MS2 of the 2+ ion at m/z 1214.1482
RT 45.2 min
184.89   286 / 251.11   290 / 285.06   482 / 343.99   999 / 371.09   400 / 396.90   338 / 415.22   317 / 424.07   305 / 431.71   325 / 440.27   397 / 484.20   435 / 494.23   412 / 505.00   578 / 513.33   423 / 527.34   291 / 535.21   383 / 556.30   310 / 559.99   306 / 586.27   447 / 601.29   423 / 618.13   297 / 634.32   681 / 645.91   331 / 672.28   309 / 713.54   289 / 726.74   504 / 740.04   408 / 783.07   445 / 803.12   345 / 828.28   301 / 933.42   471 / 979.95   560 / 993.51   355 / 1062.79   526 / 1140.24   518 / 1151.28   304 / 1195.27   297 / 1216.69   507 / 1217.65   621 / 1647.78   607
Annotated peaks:
343.99 → b3
535.21 → y5
634.32 → y6
933.42 → y9
1216.69 → y12
1647.78 → y16
Leading candidate: LDDYTTATQAMAVLSVLVAFGLK (prob. 90%)
Modified residues: none; Chemical formula: C110H179N25O34S; Precursor mass error: +2.1 ppm; Measured neutral mass: 2426.282 Da; Order taken from the database: L1-D3, Y4-A7, T8-M11, A12-L14, S15-L17, A19-K23

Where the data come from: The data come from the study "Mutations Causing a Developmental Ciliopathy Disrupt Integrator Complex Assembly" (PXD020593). The study covers Drosophila melanogaster and Homo sapiens. Cleaved with trypsin. Instrument of acquisition: Orbitrap Fusion. Fragment masses are of low resolution, good to about 0.5 m/z.